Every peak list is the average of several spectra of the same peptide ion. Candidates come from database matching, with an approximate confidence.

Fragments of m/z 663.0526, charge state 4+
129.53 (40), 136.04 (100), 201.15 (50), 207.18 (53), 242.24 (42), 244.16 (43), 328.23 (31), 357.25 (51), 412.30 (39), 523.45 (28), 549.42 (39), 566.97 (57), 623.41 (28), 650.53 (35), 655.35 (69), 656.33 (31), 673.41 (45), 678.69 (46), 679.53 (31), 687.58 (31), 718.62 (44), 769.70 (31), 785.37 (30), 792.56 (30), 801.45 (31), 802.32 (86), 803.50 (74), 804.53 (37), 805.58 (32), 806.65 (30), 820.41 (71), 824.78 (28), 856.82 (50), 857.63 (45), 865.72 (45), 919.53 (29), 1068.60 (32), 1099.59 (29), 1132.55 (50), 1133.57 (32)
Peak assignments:
* 412.30 = y3
* 549.42 = y4
* 650.53 = y5
* 523.45 = y8(2+)
* 1132.55 = y9
* 566.97 = y9(2+)
* 623.41 = y10(2+)
* 687.58 = y11(2+)
* 801.45 = y13(2+)
* 673.41 = b7
* 820.41 = b8
* 919.53 = b9
* 655.35 = b7-18
* 792.56 = y13-18(2+) or b21(3+)
* 656.33 = b7-18+i
* 1133.57 = y9+i
Peptide: NPDDSGSFVQ[Deamidated]DLQISTM[Oxidation]FTHHQK 45% or N[Deamidated]PDDSGSFVQDLQISTM[Oxidation]FTHHQK 35% or NPDDSGSFVQDLQ[Deamidated]ISTM[Oxidation]FTHHQK 15%
The doubt is over which residue is modified.
Protein match: Phospholipase D alpha 1 (PLD1, Q43270)
Organism: Zea mays

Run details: The sample material stems from Zea mays. These are HCD spectra. The fragment scans are low resolution (about ±0.5 m/z).